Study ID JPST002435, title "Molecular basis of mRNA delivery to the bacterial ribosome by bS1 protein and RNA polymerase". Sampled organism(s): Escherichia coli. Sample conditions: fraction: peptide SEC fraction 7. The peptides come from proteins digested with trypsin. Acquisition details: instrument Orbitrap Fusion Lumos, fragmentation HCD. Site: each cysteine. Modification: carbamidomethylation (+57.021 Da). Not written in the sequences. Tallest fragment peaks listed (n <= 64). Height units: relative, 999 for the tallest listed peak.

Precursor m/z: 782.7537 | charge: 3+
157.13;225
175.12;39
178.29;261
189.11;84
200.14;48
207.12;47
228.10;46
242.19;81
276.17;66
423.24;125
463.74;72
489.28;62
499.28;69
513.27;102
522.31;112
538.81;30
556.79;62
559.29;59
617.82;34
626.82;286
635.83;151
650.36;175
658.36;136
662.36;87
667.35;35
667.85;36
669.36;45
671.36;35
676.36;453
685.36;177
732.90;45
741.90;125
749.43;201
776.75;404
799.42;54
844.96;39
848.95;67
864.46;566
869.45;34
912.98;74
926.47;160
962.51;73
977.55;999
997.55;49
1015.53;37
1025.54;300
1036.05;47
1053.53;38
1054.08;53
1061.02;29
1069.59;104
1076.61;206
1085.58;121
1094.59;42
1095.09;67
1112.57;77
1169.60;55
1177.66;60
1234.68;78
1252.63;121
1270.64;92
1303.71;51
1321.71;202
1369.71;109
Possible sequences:
  DSSLRVPNGVSGTVIDVQVFTR | firm, 99%
Modified residues: none
Formula: C101H168N30O34
Bonds covered: 16 of 21
Source protein: DNA-directed RNA polymerase subunit beta (rpoB, P0A8V4)
Species: Escherichia coli
Neutral mass: 2345.239 Da
Order not fixed by the main ion series: D1-R5, P7-N8
Peak assignments: y1 at 175.12, y2 at 276.17, y3 at 423.24, b9^2 at 463.74, y8^2 at 489.28, b10^2 at 513.27, y4 at 522.31, y9^2 at 538.81, b11^2 at 556.79, b5 at 559.29, b13-18^2 at 626.82, b13^2 at 635.83, y5 at 650.36, b6 at 658.36, b14-18^2 at 676.36, b14^2 at 685.36, b15-18^2 at 732.90, b15^2 at 741.90, y6 at 749.43, precursor-18^3 at 776.75, b16^2 at 799.42, y16^2 at 844.96, b17^2 at 848.95, y7 at 864.46, b8 at 869.45, b18^2 at 912.98, b9 at 926.47, b19^2 at 962.51, y8 at 977.55, a10 at 997.55, b10 at 1025.54, b20^2 at 1036.05, y9 at 1076.61, b11 at 1112.57, b12 at 1169.60, y10 at 1177.66, y11 at 1234.68, b13-18 at 1252.63, b13 at 1270.64, y12-18 at 1303.71, y12 at 1321.71, b14 at 1369.71